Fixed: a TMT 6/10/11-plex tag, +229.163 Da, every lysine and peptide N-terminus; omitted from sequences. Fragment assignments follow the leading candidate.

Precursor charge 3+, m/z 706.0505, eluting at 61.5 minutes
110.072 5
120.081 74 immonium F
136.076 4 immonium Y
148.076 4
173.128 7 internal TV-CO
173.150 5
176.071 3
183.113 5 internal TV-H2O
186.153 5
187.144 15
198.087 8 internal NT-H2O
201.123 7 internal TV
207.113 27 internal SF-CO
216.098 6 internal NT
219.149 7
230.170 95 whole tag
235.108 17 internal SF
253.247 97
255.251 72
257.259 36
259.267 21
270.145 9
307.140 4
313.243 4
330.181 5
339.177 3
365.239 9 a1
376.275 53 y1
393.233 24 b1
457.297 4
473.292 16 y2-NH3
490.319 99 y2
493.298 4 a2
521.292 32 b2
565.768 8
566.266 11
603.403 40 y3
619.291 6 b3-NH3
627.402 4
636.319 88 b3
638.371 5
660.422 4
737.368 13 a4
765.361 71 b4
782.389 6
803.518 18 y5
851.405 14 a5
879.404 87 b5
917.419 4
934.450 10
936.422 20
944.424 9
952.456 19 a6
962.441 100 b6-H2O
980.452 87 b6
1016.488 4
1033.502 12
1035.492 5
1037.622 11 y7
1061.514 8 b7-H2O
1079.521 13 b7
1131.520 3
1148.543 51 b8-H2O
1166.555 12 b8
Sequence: YQDENTVSFVTLNK [99%]
Molecular formula: C89[13C]8H152N20[15N]2O30
Cleavages seen: 12 of 13
Precursor neutral mass: 2115.130 Da
Stretches of unproven order: V10-T11

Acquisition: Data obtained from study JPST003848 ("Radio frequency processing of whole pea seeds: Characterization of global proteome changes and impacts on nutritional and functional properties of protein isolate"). The sample material stems from Lathyrus oleraceus subsp. oleraceus. Peptides were produced with trypsin as the protease. Analysis was carried out on Q Exactive.